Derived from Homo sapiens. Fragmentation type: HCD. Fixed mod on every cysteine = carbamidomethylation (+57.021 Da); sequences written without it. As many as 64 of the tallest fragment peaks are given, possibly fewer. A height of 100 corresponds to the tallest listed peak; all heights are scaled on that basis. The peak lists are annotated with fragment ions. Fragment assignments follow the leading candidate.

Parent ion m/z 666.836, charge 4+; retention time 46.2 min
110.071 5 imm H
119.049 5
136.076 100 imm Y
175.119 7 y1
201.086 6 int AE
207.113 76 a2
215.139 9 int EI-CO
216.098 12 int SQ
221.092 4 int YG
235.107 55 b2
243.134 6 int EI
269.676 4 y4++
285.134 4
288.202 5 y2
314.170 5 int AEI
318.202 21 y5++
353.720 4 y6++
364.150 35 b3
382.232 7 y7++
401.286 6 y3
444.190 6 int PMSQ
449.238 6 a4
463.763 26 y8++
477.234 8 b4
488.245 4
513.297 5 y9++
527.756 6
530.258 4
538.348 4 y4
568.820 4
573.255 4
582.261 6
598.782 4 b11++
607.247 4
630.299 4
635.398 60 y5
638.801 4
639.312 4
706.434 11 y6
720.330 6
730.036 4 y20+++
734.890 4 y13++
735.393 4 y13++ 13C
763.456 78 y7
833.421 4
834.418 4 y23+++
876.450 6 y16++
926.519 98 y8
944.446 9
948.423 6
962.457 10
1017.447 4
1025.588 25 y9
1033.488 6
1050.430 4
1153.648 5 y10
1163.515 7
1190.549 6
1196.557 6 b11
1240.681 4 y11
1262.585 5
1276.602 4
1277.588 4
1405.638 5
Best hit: YAEILADHPDAPMSQVYGAPHLLR
Chance of being right: 0.99
Monoisotopic mass: 2663.3166 Da | Bonds covered: 17 of 23 | From protein: Mortality factor 4-like protein 1 (MORF4L1, Q9UBU8) | Residues: 281-304 | Species: Homo sapiens | Observed mass: 2663.315 Da | Residues the ladder does not order: L5-H8, P9-A11, P12-M13